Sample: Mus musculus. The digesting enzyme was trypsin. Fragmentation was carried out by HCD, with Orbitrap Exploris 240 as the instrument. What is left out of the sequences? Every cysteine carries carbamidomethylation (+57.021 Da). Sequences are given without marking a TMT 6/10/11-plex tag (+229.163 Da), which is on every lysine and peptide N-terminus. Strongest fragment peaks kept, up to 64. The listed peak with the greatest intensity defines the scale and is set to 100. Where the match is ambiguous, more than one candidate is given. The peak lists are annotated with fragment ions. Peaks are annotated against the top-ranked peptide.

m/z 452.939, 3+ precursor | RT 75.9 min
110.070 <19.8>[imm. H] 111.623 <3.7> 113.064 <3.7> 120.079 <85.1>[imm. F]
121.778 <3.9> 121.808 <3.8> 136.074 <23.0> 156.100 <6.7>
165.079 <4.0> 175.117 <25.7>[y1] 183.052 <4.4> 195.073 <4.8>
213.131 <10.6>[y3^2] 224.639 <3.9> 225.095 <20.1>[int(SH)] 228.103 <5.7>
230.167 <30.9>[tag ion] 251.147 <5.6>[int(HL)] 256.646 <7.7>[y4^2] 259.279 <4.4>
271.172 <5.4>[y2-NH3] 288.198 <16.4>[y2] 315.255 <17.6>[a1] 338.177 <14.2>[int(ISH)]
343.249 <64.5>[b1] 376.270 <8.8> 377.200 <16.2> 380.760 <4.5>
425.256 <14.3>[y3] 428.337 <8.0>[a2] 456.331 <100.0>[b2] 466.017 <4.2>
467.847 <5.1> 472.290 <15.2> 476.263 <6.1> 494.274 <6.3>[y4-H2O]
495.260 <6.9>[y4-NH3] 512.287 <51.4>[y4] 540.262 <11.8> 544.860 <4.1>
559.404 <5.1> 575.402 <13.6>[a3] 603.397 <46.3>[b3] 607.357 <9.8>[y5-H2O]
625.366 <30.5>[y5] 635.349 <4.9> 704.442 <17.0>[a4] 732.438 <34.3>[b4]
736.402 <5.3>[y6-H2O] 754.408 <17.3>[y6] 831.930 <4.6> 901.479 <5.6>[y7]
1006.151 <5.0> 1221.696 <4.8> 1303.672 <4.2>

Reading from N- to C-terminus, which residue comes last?
R, arginine.

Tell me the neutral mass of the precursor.
1355.795 Da, which is the difference m/z − 1.00728 multiplied by 3.

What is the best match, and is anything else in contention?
{"LLFEISHLR": "secure, 99%"}

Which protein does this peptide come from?
Dynein, axonemal, heavy chain 9 (Dnah9, B1AR51), residues 2262 to 2270; the same sequence is also encoded elsewhere (other genes: 1).

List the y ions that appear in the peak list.
y1, y2, y3, y4, y5, y6 and y7.